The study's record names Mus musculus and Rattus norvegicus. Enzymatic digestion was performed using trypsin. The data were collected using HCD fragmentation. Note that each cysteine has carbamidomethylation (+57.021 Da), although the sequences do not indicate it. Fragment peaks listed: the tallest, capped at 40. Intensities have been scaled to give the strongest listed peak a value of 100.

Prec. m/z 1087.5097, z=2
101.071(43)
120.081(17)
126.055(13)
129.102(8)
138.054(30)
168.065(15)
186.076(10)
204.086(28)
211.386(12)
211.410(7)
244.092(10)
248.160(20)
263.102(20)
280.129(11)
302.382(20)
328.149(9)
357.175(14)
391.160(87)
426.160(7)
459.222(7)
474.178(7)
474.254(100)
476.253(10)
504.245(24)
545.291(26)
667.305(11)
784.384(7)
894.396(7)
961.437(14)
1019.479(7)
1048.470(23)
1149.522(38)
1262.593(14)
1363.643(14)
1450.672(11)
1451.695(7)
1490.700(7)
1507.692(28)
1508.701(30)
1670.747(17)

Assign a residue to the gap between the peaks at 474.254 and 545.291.
Subtraction gives 71.037, which matches the residue mass of alanine (A) (71.037).

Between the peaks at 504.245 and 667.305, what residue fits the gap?
That is a gap of 163.060, so it matches tyrosine (Y) (residue mass 163.063).

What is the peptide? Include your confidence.
FDQLYGSTITSCQQAPETK
Confidence: 99%

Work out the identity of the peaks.
mz,ion
101.071,imm Q
120.081,imm F
129.102,y1-H2O
244.092,internal DQ
248.160,y2
263.102,b2
328.149,internal PET
357.175,internal DQL
391.160,b3
474.254,y4
476.253,a4
504.245,b4
545.291,y5
667.305,b5
784.384,y7-NH3
894.396,b8-H2O
961.437,y8
1048.470,y9
1149.522,y10
1262.593,y11
1363.643,y12
1450.672,y13
1451.695,y13 M+1
1507.692,y14
1508.701,y14 M+1
1670.747,y15

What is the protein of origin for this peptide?
Teneurin-4 (Tenm4, Q3UHK6, Mus musculus), residues 2541 to 2559.

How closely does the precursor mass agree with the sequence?
Theoretical m/z 1087.5072; mass error +2.3 ppm.

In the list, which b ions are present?
b2, b3, b4 and b5.